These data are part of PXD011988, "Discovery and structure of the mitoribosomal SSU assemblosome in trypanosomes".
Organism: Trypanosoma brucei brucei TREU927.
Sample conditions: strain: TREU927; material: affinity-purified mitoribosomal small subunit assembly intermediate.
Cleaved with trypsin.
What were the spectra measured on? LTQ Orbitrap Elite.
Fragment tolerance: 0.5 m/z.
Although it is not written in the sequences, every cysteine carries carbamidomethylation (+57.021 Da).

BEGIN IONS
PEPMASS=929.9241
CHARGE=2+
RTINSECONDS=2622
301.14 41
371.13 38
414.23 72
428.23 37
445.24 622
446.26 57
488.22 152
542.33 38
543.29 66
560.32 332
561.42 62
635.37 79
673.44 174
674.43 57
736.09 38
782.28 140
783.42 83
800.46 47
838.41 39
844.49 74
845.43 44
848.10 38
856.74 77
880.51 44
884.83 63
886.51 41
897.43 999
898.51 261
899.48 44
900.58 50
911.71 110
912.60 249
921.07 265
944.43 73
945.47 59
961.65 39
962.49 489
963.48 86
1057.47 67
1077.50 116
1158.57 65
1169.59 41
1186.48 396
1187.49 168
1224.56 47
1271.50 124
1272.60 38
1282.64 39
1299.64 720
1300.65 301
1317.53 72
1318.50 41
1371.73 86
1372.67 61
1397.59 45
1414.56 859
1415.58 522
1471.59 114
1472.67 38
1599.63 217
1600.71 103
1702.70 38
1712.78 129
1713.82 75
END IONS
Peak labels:
445.24 → y4
560.32 → y5
673.44 → y6
962.49 → y8
1077.50 → y9
1224.56 → y10
1371.73 → y11
1702.70 → y14
488.22 → b4
635.37 → b5
782.28 → b6
897.43 → b7
1057.47 → b8
1186.48 → b9
1299.64 → b10
1414.56 → b11
1471.59 → b12
1599.63 → b13
1712.78 → b14
428.23 → y4-NH3
542.33 → y5-H2O
543.29 → y5-NH3
944.43 → y8-H2O
880.51 → b7-NH3
1169.59 → b9-NH3
1282.64 → b10-NH3
1397.59 → b11-NH3
1158.57 → a9
1271.50 → a10
921.07 → p-H2O 2+
446.26 → y4 iso1
561.42 → y5 iso1
674.43 → y6 iso1
783.42 → b6 iso1
898.51 → b7 iso1
963.48 → y8 iso1
1187.49 → b9 iso1
1300.65 → b10 iso1
1372.67 → y11 iso1
1415.58 → b11 iso1
1472.67 → b12 iso1
1600.71 → b13 iso1
1713.82 → b14 iso1
Potential peptides: {"RMAEFFDCELN[+0.9840]GQLK": 0.99}
Modifications: deamidation on N11
Molecular formula: C80H123N21O26S2
Mass error: -2.9 ppm
Intensity explained: 87%
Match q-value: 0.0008
Protein: RESC1/2 CYTH-like domain-containing protein (28H13.250, Q586X1)
Position in protein: 316-330
Protein's organism: Trypanosoma brucei
Precursor neutral mass: 1857.834 Da
Stretches of unproven order: M2-E4